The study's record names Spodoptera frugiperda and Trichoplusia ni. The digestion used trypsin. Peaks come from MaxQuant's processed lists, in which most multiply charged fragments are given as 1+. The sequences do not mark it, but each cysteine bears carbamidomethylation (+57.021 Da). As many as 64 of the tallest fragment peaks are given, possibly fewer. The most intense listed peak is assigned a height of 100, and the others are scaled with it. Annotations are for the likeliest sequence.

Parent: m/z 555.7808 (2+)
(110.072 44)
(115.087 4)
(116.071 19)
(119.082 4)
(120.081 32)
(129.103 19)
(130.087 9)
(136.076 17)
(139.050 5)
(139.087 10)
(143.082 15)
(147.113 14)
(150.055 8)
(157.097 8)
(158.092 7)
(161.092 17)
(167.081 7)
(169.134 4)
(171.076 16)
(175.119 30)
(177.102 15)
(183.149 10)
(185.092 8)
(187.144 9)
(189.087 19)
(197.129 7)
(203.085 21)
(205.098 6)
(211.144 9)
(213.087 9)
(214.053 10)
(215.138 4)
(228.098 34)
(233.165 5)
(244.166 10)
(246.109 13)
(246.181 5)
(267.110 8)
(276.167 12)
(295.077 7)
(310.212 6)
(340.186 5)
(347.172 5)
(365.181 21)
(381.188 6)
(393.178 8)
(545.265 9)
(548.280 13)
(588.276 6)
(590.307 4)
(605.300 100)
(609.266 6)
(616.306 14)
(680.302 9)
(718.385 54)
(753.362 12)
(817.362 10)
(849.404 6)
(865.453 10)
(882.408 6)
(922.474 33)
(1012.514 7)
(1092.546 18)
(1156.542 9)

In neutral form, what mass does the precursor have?
1109.547 Da, from (m/z − 1.00728) × 2.

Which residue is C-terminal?
Arginine, symbol R.

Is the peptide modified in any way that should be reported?
No, nothing to report.

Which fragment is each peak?
120.08 (immonium F), 158.09 (y1-17), 161.09 (a2), 171.08 (b2-18), 175.12 (y1), 177.10 (int(GF-28)), 189.09 (b2), 205.10 (int(GF)), 228.10 (b3-18), 246.11 (b3), 276.17 (y2), 365.18 (a4), 393.18 (b4), 548.28 (y5), 588.28 (y6-17), 605.30 (y6), 718.39 (y7), 865.45 (y8), 922.47 (y9)

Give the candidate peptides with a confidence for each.
STGFIGGNTTR
Confidence in the match: 0.99

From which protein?
MYG1 exonuclease isoform X1 (LOC118278194, A0A9R0DHC9, Spodoptera frugiperda), residues 336 to 346; the same sequence is also encoded elsewhere (other genes: 2).

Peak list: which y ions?
y1, y2, y5, y6, y7, y8 and y9.